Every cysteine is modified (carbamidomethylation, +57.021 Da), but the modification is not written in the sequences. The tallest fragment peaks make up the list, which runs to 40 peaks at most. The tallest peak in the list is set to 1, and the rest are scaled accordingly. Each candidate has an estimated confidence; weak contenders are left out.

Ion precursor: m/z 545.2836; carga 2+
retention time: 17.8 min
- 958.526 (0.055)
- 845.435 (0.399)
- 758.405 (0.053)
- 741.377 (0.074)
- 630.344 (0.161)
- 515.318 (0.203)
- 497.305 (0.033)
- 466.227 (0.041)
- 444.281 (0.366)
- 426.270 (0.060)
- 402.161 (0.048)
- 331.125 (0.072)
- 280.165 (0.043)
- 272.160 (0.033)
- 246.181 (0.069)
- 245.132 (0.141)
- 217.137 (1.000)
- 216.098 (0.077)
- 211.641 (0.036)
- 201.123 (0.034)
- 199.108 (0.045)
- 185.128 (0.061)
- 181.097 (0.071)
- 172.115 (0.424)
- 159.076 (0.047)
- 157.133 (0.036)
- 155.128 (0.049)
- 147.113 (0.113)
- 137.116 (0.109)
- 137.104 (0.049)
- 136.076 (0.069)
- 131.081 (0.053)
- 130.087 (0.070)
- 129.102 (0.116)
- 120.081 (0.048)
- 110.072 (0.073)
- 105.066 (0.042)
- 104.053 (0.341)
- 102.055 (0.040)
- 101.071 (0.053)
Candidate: MLSQDAPTVK
How sure: 99%
Other candidates: none
Formula: C46H80N12O16S | Calculated mass: 1088.5536 Da | Error: -0.9 ppm | Share of listed intensity explained: 74% | Source protein: Nibrin (NBN, O60934) | Order taken from the database: P7-T8
Matched peaks: 101.071 imm. Q, 104.053 imm. M, 129.102 y1-H2O, 130.087 y1-NH3, 147.113 y1, 181.097 int(PT-H2O), 199.108 int(PT), 201.123 int(LS), 216.098 int(SQ), 217.137 a2, 245.132 b2, 246.181 y2, 331.125 int(SQD), 402.161 int(SQDA), 426.270 y4-H2O, 444.281 y4, 497.305 y5-H2O, 515.318 y5, 630.344 y6, 741.377 y7-NH3, 758.405 y7, 845.435 y8, 958.526 y9

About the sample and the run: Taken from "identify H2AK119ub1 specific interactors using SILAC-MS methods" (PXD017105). Organism of origin: Homo sapiens. The sample: strain: HEK293T; material: nuclear extract pull-down; extract: mononucleosome pull-down, in-gel digest; bait: H2AK119ub1 mononucleosome and unmodified H2A mononucleosome mixed. Digest: trypsin. MS2 spectra: HCD, acquired on Q Exactive.